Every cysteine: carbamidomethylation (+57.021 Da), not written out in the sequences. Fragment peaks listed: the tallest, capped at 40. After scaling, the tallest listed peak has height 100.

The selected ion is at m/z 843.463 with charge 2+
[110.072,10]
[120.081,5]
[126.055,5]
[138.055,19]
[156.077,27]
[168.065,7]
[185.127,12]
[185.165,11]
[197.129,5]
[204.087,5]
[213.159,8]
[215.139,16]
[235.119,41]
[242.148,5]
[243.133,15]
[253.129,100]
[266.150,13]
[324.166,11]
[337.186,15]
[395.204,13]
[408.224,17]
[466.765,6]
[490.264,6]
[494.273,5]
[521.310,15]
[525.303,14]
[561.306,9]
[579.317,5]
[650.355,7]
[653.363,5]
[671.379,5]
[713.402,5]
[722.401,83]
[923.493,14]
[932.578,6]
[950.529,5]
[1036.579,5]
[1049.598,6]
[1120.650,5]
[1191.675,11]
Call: ELPPAAAIGATSLVAAPH, confident
Chemical formula: C76H124N20O23 | Calculated monoisotopic mass: 1684.9148 Da | Intensity explained: 81% | Cleavages seen: 9 of 17 | Protein: GTPase-activating protein and VPS9 domain-containing protein 1 (GAPVD1, Q14C86) | Position in protein: 928-945 | Protein's organism: Homo sapiens
Ions assigned:
[110.072,10] immonium H
[120.081,5] unknown
[126.055,5] unknown
[138.055,19] unknown
[156.077,27] y1+
[168.065,7] unknown
[185.127,12] int(AI)
[185.165,11] int(LV-CO)
[197.129,5] unknown
[204.087,5] unknown
[213.159,8] int(LV)
[215.139,16] a2+
[235.119,41] y2-H2O+
[242.148,5] int(AIG)
[243.133,15] b2+
[253.129,100] y2+
[266.150,13] int(PPA)
[324.166,11] y3+
[337.186,15] int(PPAA)
[395.204,13] y4+
[408.224,17] int(PPAAA)
[466.765,6] unknown
[490.264,6] b5-H2O+
[494.273,5] y5+
[521.310,15] int(PPAAAI)
[525.303,14] unknown
[561.306,9] b6-H2O+
[579.317,5] b6+
[650.355,7] b7+
[653.363,5] unknown
[671.379,5] unknown
[713.402,5] y16-H2O++
[722.401,83] y16++
[923.493,14] y10+
[932.578,6] unknown
[950.529,5] unknown
[1036.579,5] y11+
[1049.598,6] unknown
[1120.650,5] unknown
[1191.675,11] unknown

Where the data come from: Origin (species): Homo sapiens. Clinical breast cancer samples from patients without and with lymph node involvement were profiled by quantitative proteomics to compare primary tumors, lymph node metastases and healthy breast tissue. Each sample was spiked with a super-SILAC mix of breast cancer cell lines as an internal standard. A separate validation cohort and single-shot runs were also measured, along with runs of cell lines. Fragmentation was done with HCD.